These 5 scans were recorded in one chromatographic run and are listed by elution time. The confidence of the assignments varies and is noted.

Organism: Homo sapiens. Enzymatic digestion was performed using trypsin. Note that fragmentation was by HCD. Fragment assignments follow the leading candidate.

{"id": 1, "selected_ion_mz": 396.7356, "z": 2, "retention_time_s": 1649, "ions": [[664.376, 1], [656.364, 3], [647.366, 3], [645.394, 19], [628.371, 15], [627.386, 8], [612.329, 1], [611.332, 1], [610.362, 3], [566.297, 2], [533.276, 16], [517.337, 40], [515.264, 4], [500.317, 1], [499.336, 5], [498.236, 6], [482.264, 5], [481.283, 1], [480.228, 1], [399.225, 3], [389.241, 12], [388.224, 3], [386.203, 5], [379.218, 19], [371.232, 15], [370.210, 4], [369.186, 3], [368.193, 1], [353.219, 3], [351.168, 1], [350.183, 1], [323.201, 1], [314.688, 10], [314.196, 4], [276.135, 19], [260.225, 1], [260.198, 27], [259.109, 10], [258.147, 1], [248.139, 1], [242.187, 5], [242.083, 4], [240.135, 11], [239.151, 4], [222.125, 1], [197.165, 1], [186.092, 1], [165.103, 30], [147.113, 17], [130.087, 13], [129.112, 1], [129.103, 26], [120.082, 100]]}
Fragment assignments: 147.11 (y1+) | 260.20 (y2+) | 389.24 (y3+) | 517.34 (y4+) | 645.39 (y5+) | 323.20 (y5++) | 276.14 (b2+) | 533.28 (b4+) | 129.10 (y1-H2O+) | 130.09 (y1-NH3+) | 242.19 (y2-H2O+) | 371.23 (y3-H2O+) | 627.39 (y5-H2O+) | 628.37 (y5-NH3+) | 314.20 (y5-H2O++) | 314.69 (y5-NH3++) | 259.11 (b2-NH3+) | 515.26 (b4-H2O+) | 248.14 (a2+) | 388.22 (prec-NH3++) | 240.14 (int KE-H2O) | 258.15 (int KE) | 368.19 (int QKE-H2O) | 386.20 (int QKE) | 120.08 (F immonium)
Best match: FQKELK
How sure: 0.99
Backbone bonds with an ion: 5 of 5
Protein: Branched-chain-amino-acid aminotransferase, mitochondrial (BCAT2, O15382)
Position in protein: 372-377
Taxon: Homo sapiens
Precursor neutral mass: 791.457 Da
Order taken from the database: none

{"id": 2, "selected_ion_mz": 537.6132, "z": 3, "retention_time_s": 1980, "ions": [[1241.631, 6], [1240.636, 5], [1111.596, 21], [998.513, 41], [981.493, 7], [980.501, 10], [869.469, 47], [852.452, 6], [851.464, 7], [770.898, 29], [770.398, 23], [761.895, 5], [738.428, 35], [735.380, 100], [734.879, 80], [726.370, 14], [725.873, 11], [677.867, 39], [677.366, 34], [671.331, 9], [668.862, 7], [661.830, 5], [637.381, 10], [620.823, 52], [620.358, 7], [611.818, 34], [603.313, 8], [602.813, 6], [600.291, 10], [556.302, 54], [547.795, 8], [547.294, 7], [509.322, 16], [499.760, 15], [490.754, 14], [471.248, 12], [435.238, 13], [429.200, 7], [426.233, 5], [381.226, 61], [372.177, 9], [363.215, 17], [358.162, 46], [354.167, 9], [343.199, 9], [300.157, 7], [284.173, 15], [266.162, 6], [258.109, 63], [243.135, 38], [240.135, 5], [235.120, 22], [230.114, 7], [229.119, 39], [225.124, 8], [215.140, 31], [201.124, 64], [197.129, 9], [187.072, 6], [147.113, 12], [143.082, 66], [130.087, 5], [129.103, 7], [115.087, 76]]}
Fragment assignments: 147.11 (y1+) | 284.17 (y2+) | 381.23 (y3+) | 509.32 (y4+) | 637.38 (y5+) | 738.43 (y6+) | 869.47 (y7+) | 435.24 (y7++) | 998.51 (y8+) | 499.76 (y8++) | 1111.60 (y9+) | 556.30 (y9++) | 1240.64 (y10+) | 620.82 (y10++) | 677.37 (y11++) | 734.88 (y12++) | 770.40 (y13++) | 143.08 (b2+) | 258.11 (b3+) | 129.10 (y1-H2O+) | 130.09 (y1-NH3+) | 266.16 (y2-H2O+) | 363.22 (y3-H2O+) | 620.36 (y5-NH3+) | 851.46 (y7-H2O+) | 426.23 (y7-H2O++) | 980.50 (y8-H2O+) | 981.49 (y8-NH3+) | 490.75 (y8-H2O++) | 547.29 (y9-H2O++) | 611.82 (y10-H2O++) | 725.87 (y12-H2O++) | 726.37 (y12-NH3++) | 115.09 (a2+) | 230.11 (a3+) | 187.07 (int AD) | 201.12 (int DL-CO) | 215.14 (int LQ[+0.9840]-CO) | 229.12 (int DL) | 235.12 (int PH) | 243.14 (int LQ[+0.9840]) | 300.16 (int ADL) | 354.17 (int Q[+0.9840]LE-H2O) | 358.16 (int DLQ[+0.9840]) | 372.18 (int Q[+0.9840]LE) | 429.20 (int ADLQ[+0.9840]) | 471.25 (int DLQ[+0.9840]L) | 547.80 (y9-H2O++ isotope) | 677.87 (y11++ isotope) | 735.38 (y12++ isotope) | 770.90 (y13++ isotope) | 1241.63 (y10+ isotope)
Best match: AADLQ[+0.9840]LEMTQKPHK
How sure: 0.99
Backbone bonds with an ion: 13 of 13
Protein: Branched-chain-amino-acid aminotransferase, mitochondrial (BCAT2, O15382)
Position in protein: 34-47
Taxon: Homo sapiens
Precursor neutral mass: 1609.818 Da
Order taken from the database: none

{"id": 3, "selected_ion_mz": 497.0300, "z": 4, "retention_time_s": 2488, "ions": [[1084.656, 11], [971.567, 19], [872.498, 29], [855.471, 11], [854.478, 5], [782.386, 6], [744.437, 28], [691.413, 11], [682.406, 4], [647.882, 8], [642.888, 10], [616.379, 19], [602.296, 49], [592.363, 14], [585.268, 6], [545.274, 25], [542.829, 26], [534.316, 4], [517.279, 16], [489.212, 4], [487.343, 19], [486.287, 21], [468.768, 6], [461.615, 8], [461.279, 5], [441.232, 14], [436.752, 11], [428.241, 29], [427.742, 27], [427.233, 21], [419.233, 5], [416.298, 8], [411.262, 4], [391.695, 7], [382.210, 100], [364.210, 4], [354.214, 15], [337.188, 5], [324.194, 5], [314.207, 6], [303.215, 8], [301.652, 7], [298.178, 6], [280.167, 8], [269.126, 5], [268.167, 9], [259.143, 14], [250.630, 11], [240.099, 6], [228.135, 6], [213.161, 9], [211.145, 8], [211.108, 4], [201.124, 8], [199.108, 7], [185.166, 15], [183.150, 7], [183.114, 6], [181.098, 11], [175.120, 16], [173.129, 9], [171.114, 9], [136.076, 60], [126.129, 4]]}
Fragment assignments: 175.12 (y1+) | 303.22 (y2+) | 416.30 (y3+) | 616.38 (y5+) | 744.44 (y6+) | 872.50 (y7+) | 436.75 (y7++) | 971.57 (y8+) | 486.29 (y8++) | 1084.66 (y9+) | 542.83 (y9++) | 592.36 (y10++) | 642.89 (y11++) | 691.41 (y12++) | 461.28 (y12+++) | 364.21 (y6-NH3++) | 855.47 (y7-NH3+) | 428.24 (y7-NH3++) | 534.32 (y9-NH3++) | 682.41 (y12-H2O++) | 171.11 (int PT-CO) | 173.13 (int TV-CO) | 181.10 (int PT-H2O) | 183.11 (int TV-H2O) | 185.17 (int VL-CO) | 199.11 (int PT) | 201.12 (int TV) | 213.16 (int VL) | 228.14 (int VQ) | 280.17 (int PTV-H2O) | 298.18 (int PTV) | 314.21 (int TVL) | 411.26 (int PTVL) | 136.08 (Y immonium) | 461.62 (y12+++ isotope)
Best match: [+42.0106]-LGGNYGPTVLVQQEALKR
How sure: 0.90
Backbone bonds with an ion: 11 of 17
Protein: Branched-chain-amino-acid aminotransferase, mitochondrial (BCAT2, O15382)
Position in protein: 230-247
Taxon: Homo sapiens
Precursor neutral mass: 1984.091 Da
Order taken from the database: L1-G6, E14-A15

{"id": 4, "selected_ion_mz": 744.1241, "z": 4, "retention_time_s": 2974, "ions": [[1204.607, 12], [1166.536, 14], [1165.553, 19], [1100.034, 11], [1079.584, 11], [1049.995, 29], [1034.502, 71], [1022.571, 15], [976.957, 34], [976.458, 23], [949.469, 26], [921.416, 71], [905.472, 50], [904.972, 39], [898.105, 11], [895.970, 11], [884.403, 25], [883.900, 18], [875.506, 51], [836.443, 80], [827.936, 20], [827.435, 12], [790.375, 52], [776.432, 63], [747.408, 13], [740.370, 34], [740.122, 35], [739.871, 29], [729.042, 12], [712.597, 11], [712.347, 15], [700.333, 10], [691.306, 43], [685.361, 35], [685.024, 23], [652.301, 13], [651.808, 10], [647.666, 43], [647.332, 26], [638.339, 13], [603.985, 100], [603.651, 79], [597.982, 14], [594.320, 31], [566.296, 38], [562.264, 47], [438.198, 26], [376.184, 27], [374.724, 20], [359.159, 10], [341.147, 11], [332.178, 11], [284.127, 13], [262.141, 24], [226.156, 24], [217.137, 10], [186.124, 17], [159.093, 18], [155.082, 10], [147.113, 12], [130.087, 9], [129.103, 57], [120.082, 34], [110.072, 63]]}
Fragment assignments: 147.11 (y1+) | 262.14 (y2+) | 376.18 (y3+) | 562.26 (y4+) | 691.31 (y5+) | 790.38 (y6+) | 921.42 (y7+) | 1034.50 (y8+) | 1165.55 (y9+) | 651.81 (y10++) | 883.90 (y14++) | 976.46 (y16++) | 1050.00 (y17++) | 700.33 (y17+++) | 1204.61 (y20++) | 226.16 (b2+) | 566.30 (b6+) | 332.18 (b7++) | 776.43 (b8+) | 875.51 (b9+) | 1022.57 (b10+) | 1079.58 (b11+) | 836.44 (b16++) | 904.97 (b17++) | 603.65 (b17+++) | 647.33 (b18+++) | 685.02 (b19+++) | 129.10 (y1-H2O+) | 130.09 (y1-NH3+) | 359.16 (y3-NH3+) | 827.44 (b16-H2O++) | 827.94 (b16-NH3++) | 895.97 (b17-H2O++) | 739.87 (prec-NH3++++) | 155.08 (int PG) | 186.12 (int GK) | 284.13 (int PGE) | 341.15 (int GPGE) | 438.20 (int PGPGE) | 110.07 (H immonium) | 120.08 (F immonium) | 159.09 (W immonium) | 603.99 (b17+++ isotope) | 647.67 (b18+++ isotope) | 685.36 (b19+++ isotope) | 740.12 (prec-NH3++++ isotope) | 740.37 (prec-NH3++++ 2nd isotope) | 884.40 (y14++ isotope) | 905.47 (b17++ isotope) | 976.96 (y16++ isotope)
Best match: KPGPGEPLVFGKTFTDHMLMVEWNDK
How sure: 0.99
Backbone bonds with an ion: 18 of 25
Protein: Branched-chain-amino-acid aminotransferase, mitochondrial (BCAT2, O15382)
Position in protein: 48-73
Taxon: Homo sapiens
Precursor neutral mass: 2972.467 Da
Order taken from the database: K1-P2, G3-E6, T13-D16

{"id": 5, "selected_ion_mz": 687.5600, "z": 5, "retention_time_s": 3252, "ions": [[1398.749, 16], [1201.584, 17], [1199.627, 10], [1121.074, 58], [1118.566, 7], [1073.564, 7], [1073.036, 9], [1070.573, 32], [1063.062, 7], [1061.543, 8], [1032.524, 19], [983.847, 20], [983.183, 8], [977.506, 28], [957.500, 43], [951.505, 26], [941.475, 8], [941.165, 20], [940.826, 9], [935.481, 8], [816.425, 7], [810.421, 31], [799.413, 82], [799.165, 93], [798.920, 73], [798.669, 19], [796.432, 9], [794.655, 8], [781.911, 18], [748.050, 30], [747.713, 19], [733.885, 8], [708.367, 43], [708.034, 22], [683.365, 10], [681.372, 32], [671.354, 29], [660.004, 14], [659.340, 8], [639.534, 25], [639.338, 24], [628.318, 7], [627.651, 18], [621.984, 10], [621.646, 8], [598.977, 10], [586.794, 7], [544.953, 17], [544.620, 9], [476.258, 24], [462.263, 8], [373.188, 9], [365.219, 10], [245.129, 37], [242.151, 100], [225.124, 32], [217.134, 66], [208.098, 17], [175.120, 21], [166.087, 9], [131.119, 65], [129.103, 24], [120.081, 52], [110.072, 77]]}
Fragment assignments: 365.22 (y3+) | 681.37 (y6+) | 810.42 (y7+) | 957.50 (y8+) | 1070.57 (y9+) | 1398.75 (y12+) | 1121.07 (y20++) | 747.71 (y20+++) | 940.83 (y25+++) | 1032.52 (y27+++) | 242.15 (b2+) | 708.37 (b19+++) | 1118.57 (b20++) | 129.10 (y1-H2O+) | 941.48 (y16-NH3++) | 225.12 (b2-NH3+) | 373.19 (int QPF) | 110.07 (H immonium) | 120.08 (F immonium) | 748.05 (y20+++ isotope) | 941.17 (y25+++ isotope)
Best match: IQPFQN[+0.9840]LTLHPASSSLHYSLQLFEGMKAFK
How sure: 0.40
Also possible: IQPFQ[+0.9840]NLTLHPASSSLHYSLQLFEGMKAFK (0.30); IQPFQNLTLHPASSSLHYSLQLFEGMKAFK isolated at M+1 (0.20); other (0.10)
Protein: Branched-chain-amino-acid aminotransferase, mitochondrial (BCAT2, O15382)
Position in protein: 80-109
Taxon: Homo sapiens
Precursor neutral mass: 3432.764 Da